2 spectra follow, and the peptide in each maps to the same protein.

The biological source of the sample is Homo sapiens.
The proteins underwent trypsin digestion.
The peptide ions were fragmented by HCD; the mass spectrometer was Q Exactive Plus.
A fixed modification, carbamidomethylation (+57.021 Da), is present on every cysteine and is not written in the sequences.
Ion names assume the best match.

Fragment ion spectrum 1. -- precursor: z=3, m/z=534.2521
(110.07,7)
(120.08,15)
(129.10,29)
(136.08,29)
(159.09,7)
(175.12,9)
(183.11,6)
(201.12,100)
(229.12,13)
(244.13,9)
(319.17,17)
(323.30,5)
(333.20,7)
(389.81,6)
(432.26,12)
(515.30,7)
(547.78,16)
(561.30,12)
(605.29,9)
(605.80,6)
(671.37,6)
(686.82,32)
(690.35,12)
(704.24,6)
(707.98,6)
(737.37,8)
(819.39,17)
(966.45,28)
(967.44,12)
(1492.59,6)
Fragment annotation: y1 +R (175.12); y3 +GS (319.17); y4 +L (432.26); y5 +E (561.30); y6 +E (690.35); y7 +E (819.39); y8 +F (966.45); y9^2 +K (547.78); y10^2 +D (605.29); y11^2 +Y (686.82); b2 +DL (229.12); a2 (201.12); internal DK (244.13); F immonium (120.08); Y immonium (136.08)
Assignment: DLYDKFEEELGSR (99%)

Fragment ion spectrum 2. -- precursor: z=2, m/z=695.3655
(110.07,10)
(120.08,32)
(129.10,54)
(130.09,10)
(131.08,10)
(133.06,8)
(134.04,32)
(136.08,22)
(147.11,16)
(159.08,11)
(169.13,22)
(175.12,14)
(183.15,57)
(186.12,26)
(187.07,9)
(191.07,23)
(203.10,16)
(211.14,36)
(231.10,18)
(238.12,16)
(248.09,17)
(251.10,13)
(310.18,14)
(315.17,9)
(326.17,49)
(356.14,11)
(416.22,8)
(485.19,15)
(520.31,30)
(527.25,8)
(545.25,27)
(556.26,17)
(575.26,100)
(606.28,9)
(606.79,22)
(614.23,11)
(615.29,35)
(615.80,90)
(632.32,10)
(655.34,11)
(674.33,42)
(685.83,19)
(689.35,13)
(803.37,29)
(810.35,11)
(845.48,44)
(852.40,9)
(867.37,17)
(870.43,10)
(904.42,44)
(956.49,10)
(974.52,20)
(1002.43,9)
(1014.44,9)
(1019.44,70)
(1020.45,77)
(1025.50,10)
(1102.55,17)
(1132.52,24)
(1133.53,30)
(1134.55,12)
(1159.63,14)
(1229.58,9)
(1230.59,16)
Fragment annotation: y1 +K (147.11); y2 +Y (310.18); y4 +PL (520.31); y7 +PDI (845.48); y8 +E (974.52); y10 +GK (1159.63); b2 +TE (231.10); b4 +GK (416.22); b5 +E (545.25); b8 +PDI (870.43); y1-18 (129.10); y1-17 (130.09); b5-18 (527.25); b8-18 (852.40); a2 (203.10); Y immonium (136.08)
Assignment: TEGKEPDIPLYK (99%)

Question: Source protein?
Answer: Ribonuclease 3 (DROSHA, Q9NRR4).

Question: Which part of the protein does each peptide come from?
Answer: DLYDKFEEELGSR (443-455), TEGKEPDIPLYK (1274-1285).

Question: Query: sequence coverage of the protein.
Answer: 25 of 1374 residues (2%).